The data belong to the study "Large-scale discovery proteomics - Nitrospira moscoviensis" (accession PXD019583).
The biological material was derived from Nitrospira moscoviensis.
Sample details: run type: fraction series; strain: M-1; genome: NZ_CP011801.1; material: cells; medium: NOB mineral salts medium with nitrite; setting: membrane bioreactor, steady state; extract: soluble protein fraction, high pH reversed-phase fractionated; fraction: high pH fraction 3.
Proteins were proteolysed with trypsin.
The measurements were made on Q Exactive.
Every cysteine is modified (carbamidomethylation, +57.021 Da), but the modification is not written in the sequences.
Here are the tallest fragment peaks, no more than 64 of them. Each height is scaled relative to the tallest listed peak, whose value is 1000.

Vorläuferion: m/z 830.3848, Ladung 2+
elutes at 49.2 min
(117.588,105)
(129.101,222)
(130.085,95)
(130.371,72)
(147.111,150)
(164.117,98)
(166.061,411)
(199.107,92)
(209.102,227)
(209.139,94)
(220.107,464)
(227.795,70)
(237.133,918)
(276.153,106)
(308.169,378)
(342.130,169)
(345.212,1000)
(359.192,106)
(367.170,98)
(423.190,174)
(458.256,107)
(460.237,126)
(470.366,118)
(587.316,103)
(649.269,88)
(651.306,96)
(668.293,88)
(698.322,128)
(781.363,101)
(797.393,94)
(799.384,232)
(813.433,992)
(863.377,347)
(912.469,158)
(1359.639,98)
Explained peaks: y1 +K = 147.111, y2 +E = 276.153, y3 +M(ox) = 423.190, y5 +EV = 651.306, y7 +PD = 863.377, b2 +VH = 237.133, b3 +A = 308.169, b7 = 797.393, y1-18 = 129.101, y1-17 = 130.085, y3-64 = 359.192, y4-64 = 458.256, y7-64 = 799.384, y11-17(2+) = 668.293, y12-64 = 1359.639, a2 = 209.139, int. PDE = 342.130
Proposed sequence: VHANFDIPDEVM(ox)EK (0.99)
Monoisotopic mass: 1658.7610 Da | Intensity explained: 44% | Backbone bonds with an ion: 7 of 13 | Protein: Probable transcriptional regulatory protein NITMOv2_0348 (NITMOv2_0348, A0A0K2G732) | Precursor neutral mass: 1658.755 Da | Residues the ladder does not order: V1-H2, N4-I7, P8-D9, E10-V11